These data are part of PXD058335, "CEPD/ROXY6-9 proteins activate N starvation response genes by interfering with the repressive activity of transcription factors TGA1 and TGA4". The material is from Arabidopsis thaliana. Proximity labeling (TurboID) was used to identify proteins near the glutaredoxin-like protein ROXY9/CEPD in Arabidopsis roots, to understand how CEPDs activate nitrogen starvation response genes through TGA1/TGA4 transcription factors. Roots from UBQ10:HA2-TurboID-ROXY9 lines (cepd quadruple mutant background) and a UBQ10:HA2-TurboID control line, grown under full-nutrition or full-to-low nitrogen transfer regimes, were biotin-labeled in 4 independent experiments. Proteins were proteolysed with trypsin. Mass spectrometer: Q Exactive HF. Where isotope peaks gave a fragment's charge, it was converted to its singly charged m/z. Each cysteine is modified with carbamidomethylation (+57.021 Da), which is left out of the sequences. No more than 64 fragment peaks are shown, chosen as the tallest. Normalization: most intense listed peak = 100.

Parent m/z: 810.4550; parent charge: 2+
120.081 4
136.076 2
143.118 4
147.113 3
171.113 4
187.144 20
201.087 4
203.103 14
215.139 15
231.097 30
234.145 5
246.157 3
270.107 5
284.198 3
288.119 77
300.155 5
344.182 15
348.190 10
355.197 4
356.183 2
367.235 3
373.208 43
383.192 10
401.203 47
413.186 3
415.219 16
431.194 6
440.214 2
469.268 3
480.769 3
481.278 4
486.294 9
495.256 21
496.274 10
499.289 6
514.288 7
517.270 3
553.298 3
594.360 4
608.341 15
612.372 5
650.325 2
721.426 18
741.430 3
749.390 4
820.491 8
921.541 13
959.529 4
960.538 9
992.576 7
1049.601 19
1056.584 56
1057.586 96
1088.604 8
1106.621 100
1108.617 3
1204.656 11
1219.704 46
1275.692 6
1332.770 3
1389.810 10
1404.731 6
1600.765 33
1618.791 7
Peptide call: TEGLIGGATVLLFNSK
Conf.: 0.99
Mods: none
Mass error: +1.5 ppm
Bond coverage: 14 of 15
Observed mass: 1618.895 Da
Fragment annotation: 120.081: imm(F), 143.118: int(GL-CO), 147.113: y1, 171.113: int(GL), 203.103: a2, 231.097: b2, 234.145: y2, 270.107: b3-H2O, 284.198: int(GLI), 288.119: b3, 300.155: int(EGL), 348.190: y3, 373.208: a4, 383.192: b4-H2O, 401.203: b4, 486.294: a5, 495.256: y4, 496.274: b5-H2O, 514.288: b5, 553.298: b6-H2O, 608.341: y5, 721.426: y6, 820.491: y7, 921.541: y8, 992.576: y9, 1049.601: y10, 1088.604: y11-H2O, 1106.621: y11, 1219.704: y12, 1389.810: y14